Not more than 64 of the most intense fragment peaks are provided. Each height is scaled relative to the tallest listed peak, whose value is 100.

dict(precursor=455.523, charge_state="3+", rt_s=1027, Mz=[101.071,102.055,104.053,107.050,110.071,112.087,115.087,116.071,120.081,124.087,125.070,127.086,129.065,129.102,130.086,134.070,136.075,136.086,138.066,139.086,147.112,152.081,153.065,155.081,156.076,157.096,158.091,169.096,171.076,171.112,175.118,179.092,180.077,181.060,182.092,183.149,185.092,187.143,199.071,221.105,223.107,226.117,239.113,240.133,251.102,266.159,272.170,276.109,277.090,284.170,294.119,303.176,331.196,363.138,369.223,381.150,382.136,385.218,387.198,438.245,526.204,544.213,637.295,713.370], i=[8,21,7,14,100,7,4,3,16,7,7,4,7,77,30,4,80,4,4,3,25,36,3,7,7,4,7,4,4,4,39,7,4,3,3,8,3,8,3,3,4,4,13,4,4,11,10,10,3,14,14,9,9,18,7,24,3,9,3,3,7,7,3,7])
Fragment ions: none
Peptide call: unassigned
Measured neutral mass: 1363.547 Da

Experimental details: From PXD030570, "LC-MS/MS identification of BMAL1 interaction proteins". The sample originates from Homo sapiens. The digest was prepared with trypsin. Instrument and fragmentation method: Q Exactive, HCD.